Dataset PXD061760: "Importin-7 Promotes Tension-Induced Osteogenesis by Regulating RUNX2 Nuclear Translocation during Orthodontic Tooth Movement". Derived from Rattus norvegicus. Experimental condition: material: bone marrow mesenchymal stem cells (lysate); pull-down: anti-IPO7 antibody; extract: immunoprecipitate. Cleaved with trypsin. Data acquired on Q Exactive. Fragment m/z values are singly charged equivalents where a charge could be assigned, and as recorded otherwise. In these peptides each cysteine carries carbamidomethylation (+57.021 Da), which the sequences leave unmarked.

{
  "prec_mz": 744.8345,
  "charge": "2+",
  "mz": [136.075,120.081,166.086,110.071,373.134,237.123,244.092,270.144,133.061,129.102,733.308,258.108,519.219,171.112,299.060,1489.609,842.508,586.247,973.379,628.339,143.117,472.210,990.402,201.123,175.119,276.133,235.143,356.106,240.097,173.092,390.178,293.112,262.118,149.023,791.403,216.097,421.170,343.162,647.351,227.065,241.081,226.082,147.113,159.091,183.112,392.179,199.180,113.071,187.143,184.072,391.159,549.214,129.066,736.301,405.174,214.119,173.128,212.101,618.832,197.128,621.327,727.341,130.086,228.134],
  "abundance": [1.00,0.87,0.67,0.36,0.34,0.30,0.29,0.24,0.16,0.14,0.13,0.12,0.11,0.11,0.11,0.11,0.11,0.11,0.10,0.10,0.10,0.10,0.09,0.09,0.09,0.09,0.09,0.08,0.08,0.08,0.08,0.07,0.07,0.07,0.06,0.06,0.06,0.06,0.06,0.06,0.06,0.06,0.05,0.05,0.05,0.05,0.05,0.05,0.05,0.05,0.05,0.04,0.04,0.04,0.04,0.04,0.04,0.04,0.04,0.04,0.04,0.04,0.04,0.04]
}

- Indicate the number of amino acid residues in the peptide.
  The peptide has 12 residues.

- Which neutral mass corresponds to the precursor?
  Subtract 1.00728 from the m/z and multiply the result by 2: 1487.654 Da.

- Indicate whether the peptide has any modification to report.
  No.

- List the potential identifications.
  DQEVNFQEYVAF (0.99)

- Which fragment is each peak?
  y1 at 166.086, y2 at 237.123, b2 at 244.092, b3 at 373.134, b5 at 586.247, b6 at 733.308, b8 at 990.402, b2-H2O at 226.082, b2-NH3 at 227.065, b3-NH3 at 356.106, b8-NH3 at 973.379, a2 at 216.097, internal-VA-CO at 143.117, internal-VA at 171.112, internal-VN at 214.119, internal-QE-H2O at 240.097, internal-QE at 258.108, internal-NF at 262.118, internal-FQ at 276.133, internal-EY at 293.112, internal-EVN at 343.162, internal-NFQ at 390.178, internal-EYV at 392.179, internal-FQE at 405.174, internal-QEY at 421.170, internal-NFQE at 519.219, imm F at 120.081, imm Y at 136.075

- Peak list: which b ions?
  b2, b3, b5, b6 and b8.

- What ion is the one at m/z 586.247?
  For m/z 586.247, the assignment is b5: the first 5 residues (DQEVN), charge 1+.